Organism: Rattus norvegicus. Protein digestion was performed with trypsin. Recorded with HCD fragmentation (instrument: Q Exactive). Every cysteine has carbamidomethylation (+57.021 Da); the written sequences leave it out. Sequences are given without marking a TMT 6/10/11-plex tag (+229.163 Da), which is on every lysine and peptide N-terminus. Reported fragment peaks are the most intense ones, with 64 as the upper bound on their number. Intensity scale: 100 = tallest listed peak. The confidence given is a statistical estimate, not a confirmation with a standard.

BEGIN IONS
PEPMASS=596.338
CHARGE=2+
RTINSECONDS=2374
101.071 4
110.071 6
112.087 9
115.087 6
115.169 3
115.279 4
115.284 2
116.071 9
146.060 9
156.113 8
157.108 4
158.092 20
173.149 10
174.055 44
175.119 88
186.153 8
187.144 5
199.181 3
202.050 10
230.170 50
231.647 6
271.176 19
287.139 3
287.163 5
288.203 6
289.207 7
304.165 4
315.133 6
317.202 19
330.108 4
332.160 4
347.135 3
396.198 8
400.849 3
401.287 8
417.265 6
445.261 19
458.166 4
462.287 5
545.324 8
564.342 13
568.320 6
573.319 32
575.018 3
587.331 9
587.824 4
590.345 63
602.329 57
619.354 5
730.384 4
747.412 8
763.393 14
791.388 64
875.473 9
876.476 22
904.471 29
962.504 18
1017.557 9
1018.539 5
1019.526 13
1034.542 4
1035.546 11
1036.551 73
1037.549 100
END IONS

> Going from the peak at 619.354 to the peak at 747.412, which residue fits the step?
Peak-to-peak difference 128.058; matches glutamine (Q), residue mass 128.059.

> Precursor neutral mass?
Mass (neutral) 1190.661 Da, computed as (m/z − 1.00728) × 2.

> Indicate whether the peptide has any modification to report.
Yes. Modification(s): dioxidation on W4.

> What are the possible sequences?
{"SQQW[+31.9898]LLR": "90%"}

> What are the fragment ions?
imm(Q) 101.071, imm(R-NH3) 112.087, y(1)-H2O 157.108, y(1)-NH3 158.092, y(1) 175.119, tag ion 230.170, y(2)-NH3 271.176, y(2) 288.203, a(1) 289.207, internal-W[+31.9898]L-CO 304.165, b(1) 317.202, internal-W[+31.9898]L 332.160, internal-QW[+31.9898] 347.135, y(3) 401.287, a(2) 417.265, b(2) 445.261, a(3) 545.324, b(3) 573.319, precursor-H2O(2+) 587.331, precursor-NH3(2+) 587.824, y(4)-NH3 602.329, y(4) 619.354, y(5)-NH3 730.384, y(5) 747.412, a(4) 763.393, b(4) 791.388, y(6) 875.473, a(5) 876.476, b(5) 904.471, b(6) 1017.557